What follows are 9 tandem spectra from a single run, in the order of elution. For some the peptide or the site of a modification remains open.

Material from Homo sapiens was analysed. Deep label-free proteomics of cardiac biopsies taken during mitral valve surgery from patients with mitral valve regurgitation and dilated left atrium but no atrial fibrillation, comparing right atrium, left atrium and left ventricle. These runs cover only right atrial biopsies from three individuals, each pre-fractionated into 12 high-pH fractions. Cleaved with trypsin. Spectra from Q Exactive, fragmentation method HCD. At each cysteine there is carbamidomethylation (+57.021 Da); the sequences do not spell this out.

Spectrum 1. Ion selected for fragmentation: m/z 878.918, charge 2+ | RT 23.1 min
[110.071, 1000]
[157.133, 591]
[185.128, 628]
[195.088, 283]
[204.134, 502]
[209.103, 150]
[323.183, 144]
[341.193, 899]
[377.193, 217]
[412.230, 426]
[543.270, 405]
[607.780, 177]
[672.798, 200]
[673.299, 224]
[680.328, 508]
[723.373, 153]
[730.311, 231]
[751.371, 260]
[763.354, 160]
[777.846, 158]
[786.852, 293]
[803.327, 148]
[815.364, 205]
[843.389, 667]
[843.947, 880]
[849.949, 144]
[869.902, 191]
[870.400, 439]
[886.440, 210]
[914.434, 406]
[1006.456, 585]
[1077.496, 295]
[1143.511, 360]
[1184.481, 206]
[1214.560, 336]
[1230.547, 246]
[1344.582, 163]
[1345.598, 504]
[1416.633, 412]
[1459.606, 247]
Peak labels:
ion	m/z
immonium H	110.07
a2	157.13
b2	185.13
int HG	195.09
y2	204.13
int AH	209.10
y3-H2O	323.18
y3	341.19
y4	412.23
y5	543.27
b10²⁺	607.78
y11²⁺	672.80
b11²⁺	673.30
y6	680.33
a7	723.37
y12²⁺	730.31
b7	751.37
y13-H2O²⁺	777.85
y13²⁺	786.85
y7	843.39
precursor-H2O²⁺	869.90
precursor-NH3²⁺	870.40
a8	886.44
b8	914.43
y8	1006.46
b9	1077.50
y9	1143.51
b10	1214.56
y10	1230.55
y11	1344.58
b11	1345.60
b12	1416.63
y12	1459.61
Best match: ALLN(deam)NSHYYHMAHGK [99%]

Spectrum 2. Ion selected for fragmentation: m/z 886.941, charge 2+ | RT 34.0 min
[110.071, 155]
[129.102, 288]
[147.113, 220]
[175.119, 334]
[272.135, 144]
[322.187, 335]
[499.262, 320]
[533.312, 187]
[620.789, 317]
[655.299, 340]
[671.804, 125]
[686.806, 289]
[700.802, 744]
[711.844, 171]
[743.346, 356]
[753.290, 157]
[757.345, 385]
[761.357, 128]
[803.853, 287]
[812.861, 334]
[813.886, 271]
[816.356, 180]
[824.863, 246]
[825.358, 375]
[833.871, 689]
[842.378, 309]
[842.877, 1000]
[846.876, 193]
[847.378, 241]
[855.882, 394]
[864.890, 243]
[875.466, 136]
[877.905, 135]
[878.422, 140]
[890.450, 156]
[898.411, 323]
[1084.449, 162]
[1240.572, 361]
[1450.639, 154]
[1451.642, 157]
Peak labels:
ion	m/z
immonium H	110.07
y1-H2O	129.10
y1	147.11
y4	533.31
b12²⁺	620.79
b13²⁺	700.80
b7-H2O	743.35
b14²⁺	757.35
b7	761.36
b15²⁺	813.89
y8	875.47
precursor-NH3²⁺	878.42
b8	898.41
b12	1240.57
Best match: GAAQ(deam)REFHGLGDCIIK [80%]; or something else [20%]

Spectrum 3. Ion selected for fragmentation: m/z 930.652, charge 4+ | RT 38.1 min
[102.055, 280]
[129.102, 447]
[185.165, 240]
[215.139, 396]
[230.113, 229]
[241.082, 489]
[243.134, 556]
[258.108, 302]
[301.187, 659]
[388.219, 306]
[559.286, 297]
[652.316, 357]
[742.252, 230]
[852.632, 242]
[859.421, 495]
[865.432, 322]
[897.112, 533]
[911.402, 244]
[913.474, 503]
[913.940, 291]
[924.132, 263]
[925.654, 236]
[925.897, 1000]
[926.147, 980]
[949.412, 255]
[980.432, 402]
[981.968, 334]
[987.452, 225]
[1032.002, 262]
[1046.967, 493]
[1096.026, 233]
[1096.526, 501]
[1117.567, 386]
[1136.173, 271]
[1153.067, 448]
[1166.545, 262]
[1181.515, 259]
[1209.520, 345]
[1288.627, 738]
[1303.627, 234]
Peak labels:
ion	m/z
immonium E	102.06
y1-H2O	129.10
a2	230.11
b2-NH3	241.08
b2	258.11
y3	301.19
y4	388.22
y10²⁺	559.29
y12²⁺	652.32
b6-NH3	742.25
y8	913.47
precursor-H2O⁴⁺	925.65
precursor-NH3⁴⁺	925.90
precursor-NH3⁴⁺ 13C	926.15
y27³⁺	949.41
y18²⁺	980.43
y10	1117.57
y12	1303.63
Best match: QEEEQDLDGEKGPSSEGPEEEDGEGFSFKYSPGK via the M+2 peak [55%]; or something else [45%]

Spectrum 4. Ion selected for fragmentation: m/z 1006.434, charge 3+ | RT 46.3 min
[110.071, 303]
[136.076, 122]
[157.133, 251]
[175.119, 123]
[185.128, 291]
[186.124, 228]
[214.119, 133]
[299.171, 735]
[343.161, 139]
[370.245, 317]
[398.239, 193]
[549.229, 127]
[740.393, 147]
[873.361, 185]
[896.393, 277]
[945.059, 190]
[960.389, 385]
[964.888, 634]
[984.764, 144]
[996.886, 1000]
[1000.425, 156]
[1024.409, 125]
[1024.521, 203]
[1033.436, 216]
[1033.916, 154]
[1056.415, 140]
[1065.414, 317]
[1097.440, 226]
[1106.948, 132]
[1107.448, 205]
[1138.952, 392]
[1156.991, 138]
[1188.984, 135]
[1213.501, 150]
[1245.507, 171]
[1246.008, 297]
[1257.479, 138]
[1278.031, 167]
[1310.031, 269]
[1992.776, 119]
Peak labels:
ion	m/z
immonium H	110.07
immonium Y	136.08
a2	157.13
y1	175.12
b2	185.13
int NV-CO	186.12
int NV	214.12
b3	299.17
int NVE	343.16
a4	370.25
b4	398.24
y9²⁺	549.23
b7	740.39
y7	873.36
y8-CH4SO	896.39
y8	960.39
y16-CH4SO²⁺	964.89
precursor-CH4SO³⁺	984.76
y16²⁺	996.89
precursor-NH3³⁺	1000.43
b9	1024.52
y17-H2O²⁺	1056.42
y17²⁺	1065.41
y9	1097.44
y18-CH4SO²⁺	1106.95
y18-CH4SO²⁺ 13C	1107.45
y18²⁺	1138.95
y20-CH4SO²⁺	1213.50
y20²⁺	1245.51
y20²⁺ 13C	1246.01
y10	1257.48
y21-CH4SO²⁺	1278.03
y21²⁺	1310.03
y16	1992.78
Best match: LANVENVFHPVECSYCHSESM(ox)MGFR via the M+1 peak [55%]; or LANVENVFHPVECSYCHSESMM(ox)GFR via the M+1 peak [40%]

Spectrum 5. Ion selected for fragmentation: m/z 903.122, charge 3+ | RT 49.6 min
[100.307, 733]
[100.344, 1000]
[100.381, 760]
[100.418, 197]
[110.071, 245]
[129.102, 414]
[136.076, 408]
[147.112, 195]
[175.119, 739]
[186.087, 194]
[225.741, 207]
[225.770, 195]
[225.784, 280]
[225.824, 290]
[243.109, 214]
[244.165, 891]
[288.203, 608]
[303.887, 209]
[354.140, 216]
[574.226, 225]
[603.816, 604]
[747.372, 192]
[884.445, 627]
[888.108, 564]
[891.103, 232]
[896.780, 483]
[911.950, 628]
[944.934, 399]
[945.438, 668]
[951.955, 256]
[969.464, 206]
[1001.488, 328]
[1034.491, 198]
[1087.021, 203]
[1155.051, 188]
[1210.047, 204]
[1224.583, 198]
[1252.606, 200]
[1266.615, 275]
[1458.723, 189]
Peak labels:
ion	m/z
y1	175.12
y2	288.20
y10²⁺	603.82
y13²⁺	747.37
b7	884.45
precursor-H2O³⁺	896.78
y16²⁺	911.95
y17²⁺	969.46
y20²⁺	1155.05
y21-NH3²⁺	1224.58
b22²⁺	1266.62
Best match: LQRELEDVTESAESMNREVTTLR via the M+1 peak [90%]

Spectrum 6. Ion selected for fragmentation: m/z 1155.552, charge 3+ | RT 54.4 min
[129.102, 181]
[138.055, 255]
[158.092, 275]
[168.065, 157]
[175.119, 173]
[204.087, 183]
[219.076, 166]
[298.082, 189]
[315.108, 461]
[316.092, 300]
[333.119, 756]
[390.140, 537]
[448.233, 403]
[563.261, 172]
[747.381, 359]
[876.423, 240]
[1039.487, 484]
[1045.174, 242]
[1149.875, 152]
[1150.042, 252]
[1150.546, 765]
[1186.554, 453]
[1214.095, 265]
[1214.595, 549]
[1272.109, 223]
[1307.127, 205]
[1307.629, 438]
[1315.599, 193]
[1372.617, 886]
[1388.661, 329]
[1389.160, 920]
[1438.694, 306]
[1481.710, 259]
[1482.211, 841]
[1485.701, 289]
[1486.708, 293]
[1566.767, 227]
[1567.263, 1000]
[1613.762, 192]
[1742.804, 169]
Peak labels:
ion	m/z
y1-NH3	158.09
y1	175.12
b2-H2O	315.11
b2-NH3	316.09
b2	333.12
b3	390.14
y3	448.23
y4	563.26
y6	747.38
y7	876.42
y8	1039.49
precursor-NH3³⁺	1149.88
y19²⁺	1150.04
y9	1186.55
y20²⁺	1214.10
y20²⁺ 13C	1214.60
y22²⁺	1307.13
y22²⁺ 13C	1307.63
y10	1315.60
y11	1372.62
y23²⁺	1388.66
y23²⁺ 13C	1389.16
y25²⁺	1481.71
y25²⁺ 13C	1482.21
y12	1485.70
y12 13C	1486.71
y27²⁺	1566.77
y13	1613.76
y14	1742.80
Best match: NW(diox)GLSVYADKPETTKEQLGEFYEALDCLR [85%]; or something else [15%]

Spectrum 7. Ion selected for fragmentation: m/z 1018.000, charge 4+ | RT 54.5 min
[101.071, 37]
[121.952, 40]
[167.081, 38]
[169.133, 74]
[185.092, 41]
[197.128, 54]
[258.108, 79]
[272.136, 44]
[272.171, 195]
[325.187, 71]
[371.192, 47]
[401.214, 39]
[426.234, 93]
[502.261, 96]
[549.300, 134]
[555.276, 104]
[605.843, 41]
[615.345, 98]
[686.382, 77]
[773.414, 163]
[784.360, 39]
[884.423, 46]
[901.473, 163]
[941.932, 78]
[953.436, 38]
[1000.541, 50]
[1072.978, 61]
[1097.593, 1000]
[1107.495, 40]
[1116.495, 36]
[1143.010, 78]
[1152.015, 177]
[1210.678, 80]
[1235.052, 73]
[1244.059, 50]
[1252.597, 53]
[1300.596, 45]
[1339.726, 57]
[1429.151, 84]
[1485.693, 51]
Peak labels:
ion	m/z
immonium Q	101.07
int SP-H2O	167.08
int PV-CO	169.13
int SP	185.09
int PV	197.13
int QE	258.11
b2	272.14
y2	272.17
int PVQ	325.19
int IQE	371.19
y3	401.21
int PSIQ	426.23
y4	502.26
y10²⁺	549.30
int PSIQE	555.28
y11²⁺	605.84
y5	615.35
y6	686.38
y7	773.41
b13²⁺	784.36
b15²⁺	884.42
y8	901.47
b16²⁺	941.93
y9	1000.54
b18²⁺	1072.98
y10	1097.59
b19-H2O²⁺	1107.50
b19²⁺	1116.50
b20-H2O²⁺	1143.01
b20²⁺	1152.02
y11	1210.68
b22-H2O²⁺	1235.05
b22²⁺	1244.06
b11	1252.60
b23²⁺	1300.60
y12	1339.73
b25²⁺	1429.15
b26²⁺	1485.69
Best match: RDYKGFSPSVDWETVDFDSAPSIQELPVQSAITEPR via the M+2 peak [99%]

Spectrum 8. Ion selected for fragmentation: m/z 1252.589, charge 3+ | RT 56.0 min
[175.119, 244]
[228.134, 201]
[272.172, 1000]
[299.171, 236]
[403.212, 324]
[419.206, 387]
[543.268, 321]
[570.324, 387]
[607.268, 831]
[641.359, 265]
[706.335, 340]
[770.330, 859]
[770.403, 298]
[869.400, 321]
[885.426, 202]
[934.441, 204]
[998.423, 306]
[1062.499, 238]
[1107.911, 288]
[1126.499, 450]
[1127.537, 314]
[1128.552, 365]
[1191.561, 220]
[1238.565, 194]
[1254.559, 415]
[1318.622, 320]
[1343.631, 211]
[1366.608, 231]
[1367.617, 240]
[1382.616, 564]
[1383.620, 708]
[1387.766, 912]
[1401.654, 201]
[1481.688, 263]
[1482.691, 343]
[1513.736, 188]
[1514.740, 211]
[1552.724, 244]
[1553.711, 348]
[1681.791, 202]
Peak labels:
ion	m/z
y1	175.12
int IN	228.13
y2	272.17
int VQA	299.17
y3	403.21
y5-CH4SO	543.27
b5	570.32
y5	607.27
b6	641.36
y6-CH4SO	706.34
y6	770.33
b7	770.40
y7	869.40
b8	885.43
y8-CH4SO	934.44
y9-CH4SO	1062.50
y9	1126.50
y10	1254.56
y11-CH4SO	1318.62
b12	1343.63
y11	1382.62
b13-NH3	1383.62
y12	1481.69
y12 13C	1482.69
b14	1513.74
b14 13C	1514.74
y13	1552.72
Best match: DINKVAEDLESEGLMAEEVQAVQQQEVYGM(ox)MPR via the M+3 peak [75%]; or DINKVAEDLESEGLMAEEVQAVQQQEVYGMM(ox)PR via the M+3 peak [25%]

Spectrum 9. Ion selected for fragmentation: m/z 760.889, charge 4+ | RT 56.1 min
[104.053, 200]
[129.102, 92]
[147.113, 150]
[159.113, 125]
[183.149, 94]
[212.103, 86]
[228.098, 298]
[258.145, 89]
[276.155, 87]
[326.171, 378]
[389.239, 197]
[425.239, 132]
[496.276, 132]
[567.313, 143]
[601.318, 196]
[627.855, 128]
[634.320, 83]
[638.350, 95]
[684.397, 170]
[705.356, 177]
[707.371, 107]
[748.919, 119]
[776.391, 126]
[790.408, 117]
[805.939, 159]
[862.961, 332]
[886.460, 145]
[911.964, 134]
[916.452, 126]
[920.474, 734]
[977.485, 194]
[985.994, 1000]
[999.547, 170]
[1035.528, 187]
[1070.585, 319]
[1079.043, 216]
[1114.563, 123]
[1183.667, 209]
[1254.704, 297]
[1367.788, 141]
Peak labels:
ion	m/z
immonium M	104.05
y1-H2O	129.10
y1	147.11
b3-H2O	228.10
y2-H2O	258.15
y2	276.16
int PLD	326.17
y3	389.24
int PLDV	425.24
int PLDVA	496.28
int PLDVAA	567.31
y5	601.32
y11²⁺	627.86
y12²⁺	684.40
y13²⁺	748.92
y14²⁺	805.94
y15²⁺	862.96
y7	886.46
y16-NH3²⁺	911.96
y16²⁺	920.47
y17-NH3²⁺	977.49
y17²⁺	985.99
y8	999.55
y18²⁺	1035.53
y9	1070.59
y19²⁺	1079.04
y20²⁺	1114.56
y10	1183.67
y11	1254.70
y12	1367.79
Best match: GSTPLDVAAASVMDNNELALALREPDLEK via the M+1 peak [99%]